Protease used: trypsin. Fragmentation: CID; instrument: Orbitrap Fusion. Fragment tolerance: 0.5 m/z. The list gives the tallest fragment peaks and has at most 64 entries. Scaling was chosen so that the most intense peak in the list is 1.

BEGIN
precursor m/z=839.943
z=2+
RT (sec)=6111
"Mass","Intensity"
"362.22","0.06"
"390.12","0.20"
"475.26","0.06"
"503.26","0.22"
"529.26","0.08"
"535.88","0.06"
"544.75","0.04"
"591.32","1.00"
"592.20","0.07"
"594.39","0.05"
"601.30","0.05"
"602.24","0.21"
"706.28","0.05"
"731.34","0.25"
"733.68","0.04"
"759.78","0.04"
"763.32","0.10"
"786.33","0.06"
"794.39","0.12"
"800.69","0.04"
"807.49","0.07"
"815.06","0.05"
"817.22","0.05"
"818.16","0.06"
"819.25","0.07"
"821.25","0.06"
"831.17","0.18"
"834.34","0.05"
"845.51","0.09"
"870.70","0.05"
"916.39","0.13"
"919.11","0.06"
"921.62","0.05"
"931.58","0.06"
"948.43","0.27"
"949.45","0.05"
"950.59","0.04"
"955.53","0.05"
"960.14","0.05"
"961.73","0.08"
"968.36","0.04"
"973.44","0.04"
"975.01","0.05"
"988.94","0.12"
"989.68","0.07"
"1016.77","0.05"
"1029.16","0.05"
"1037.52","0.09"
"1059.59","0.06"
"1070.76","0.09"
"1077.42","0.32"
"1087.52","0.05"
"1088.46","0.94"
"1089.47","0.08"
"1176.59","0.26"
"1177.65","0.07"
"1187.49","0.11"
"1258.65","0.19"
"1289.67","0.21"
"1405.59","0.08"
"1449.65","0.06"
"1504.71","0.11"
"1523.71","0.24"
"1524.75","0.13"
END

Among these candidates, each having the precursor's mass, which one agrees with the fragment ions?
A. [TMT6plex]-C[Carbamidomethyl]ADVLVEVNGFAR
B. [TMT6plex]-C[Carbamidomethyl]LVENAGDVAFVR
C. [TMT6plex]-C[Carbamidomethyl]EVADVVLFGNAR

Candidate B.

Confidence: 0.99
Peak annotations: y5 (591.32) | y6 +D (706.28) | y7 +G (763.32) | y8 +A (834.34) | y9 +N (948.43) | y10 +E (1077.42) | y11 +V (1176.59) | y12 +L (1289.67) | b1 +[TMT6plex]-C[Carbamidomethyl] (390.12) | b2 +L (503.26) | b3 +V (602.24) | b4 +E (731.34) | b5 +N (845.51) | b6 +A (916.39) | b7 +G (973.44) | b8 +D (1088.46) | b9 +V (1187.49) | b10 +A (1258.65) | b11 +F (1405.59) | b12 +V (1504.71) | y10-H2O (1059.59) | b7-H2O (955.53) | a1 (362.22) | precursor-H2O^2 (831.17) | y5 M+1 (592.20) | y9 M+1 (949.45) | b8 M+1 (1089.47) | y11 M+1 (1177.65)